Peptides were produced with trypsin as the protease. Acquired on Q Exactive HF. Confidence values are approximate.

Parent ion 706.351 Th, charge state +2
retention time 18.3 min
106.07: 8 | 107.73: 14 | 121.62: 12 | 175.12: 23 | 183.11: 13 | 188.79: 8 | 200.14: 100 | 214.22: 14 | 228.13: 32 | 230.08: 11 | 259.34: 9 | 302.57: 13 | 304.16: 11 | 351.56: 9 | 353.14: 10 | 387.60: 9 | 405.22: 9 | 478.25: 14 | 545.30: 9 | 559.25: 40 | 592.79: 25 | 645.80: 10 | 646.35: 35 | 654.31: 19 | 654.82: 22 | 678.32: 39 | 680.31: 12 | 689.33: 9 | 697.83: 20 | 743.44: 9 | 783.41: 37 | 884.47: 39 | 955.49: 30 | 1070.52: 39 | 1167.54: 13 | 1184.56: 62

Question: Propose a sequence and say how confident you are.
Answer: NLNDATHTQLER
Match probability: 0.99

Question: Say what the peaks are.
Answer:
175.12 y1
304.16 y2
545.30 y4
646.35 y5
783.41 y6
955.49 y8
478.25 y8(2+)
1070.52 y9
1184.56 y10
592.79 y10(2+)
228.13 b2
1167.54 y10-17
200.14 a2
697.83 p-17(2+)
230.08 int. ND

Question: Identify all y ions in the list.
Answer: y1, y2, y4, y5, y6, y8, y9 and y10.

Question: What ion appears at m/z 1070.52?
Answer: m/z 1070.52 is assigned as y9, that is, the last 9 residues (DATHTQLER), charge 1+.

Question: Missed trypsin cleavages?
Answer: None.

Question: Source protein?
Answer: Cholesterol oxidase (ASPBRDRAFT_204420, A0A1L9URA2), residues 1165 to 1176.